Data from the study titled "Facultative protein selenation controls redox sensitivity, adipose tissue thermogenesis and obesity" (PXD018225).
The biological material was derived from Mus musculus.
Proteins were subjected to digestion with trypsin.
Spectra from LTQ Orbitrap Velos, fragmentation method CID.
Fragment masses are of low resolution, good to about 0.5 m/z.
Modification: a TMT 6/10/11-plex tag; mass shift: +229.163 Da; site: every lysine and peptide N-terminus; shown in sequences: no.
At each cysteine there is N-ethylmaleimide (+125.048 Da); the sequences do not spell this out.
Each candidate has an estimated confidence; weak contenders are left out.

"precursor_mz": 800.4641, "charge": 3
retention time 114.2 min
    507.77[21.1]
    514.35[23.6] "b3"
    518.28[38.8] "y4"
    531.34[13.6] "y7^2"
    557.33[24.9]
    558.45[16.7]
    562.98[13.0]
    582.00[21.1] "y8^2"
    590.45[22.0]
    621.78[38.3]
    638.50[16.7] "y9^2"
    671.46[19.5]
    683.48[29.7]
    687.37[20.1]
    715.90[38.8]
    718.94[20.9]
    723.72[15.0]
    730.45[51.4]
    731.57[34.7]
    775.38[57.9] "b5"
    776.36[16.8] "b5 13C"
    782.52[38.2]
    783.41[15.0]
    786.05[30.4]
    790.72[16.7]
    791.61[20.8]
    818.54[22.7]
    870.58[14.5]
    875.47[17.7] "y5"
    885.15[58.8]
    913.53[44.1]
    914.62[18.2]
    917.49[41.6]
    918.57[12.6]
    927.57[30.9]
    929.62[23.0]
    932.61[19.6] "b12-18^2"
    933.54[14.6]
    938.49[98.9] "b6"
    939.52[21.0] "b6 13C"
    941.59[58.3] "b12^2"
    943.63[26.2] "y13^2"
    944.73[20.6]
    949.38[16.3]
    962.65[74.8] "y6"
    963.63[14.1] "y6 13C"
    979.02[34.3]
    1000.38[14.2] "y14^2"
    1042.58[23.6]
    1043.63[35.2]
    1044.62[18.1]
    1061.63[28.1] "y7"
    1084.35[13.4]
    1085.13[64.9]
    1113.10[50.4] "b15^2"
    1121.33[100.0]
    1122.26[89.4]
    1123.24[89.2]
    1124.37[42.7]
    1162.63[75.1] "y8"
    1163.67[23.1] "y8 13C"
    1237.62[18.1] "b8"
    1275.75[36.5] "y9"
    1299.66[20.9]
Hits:
1. GNIFNYWITVSKPVFR (high)
Modified residues: only the fixed ones; Elemental formula: C110[13C]8H177N25[15N]2O26; Monoisotopic mass: 2398.3567 Da; Share of listed intensity explained: 36%; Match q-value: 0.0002; Neutral mass: 2398.370 Da; Residues whose order the peaks leave open: G1-N2, F4-N5, P13-F15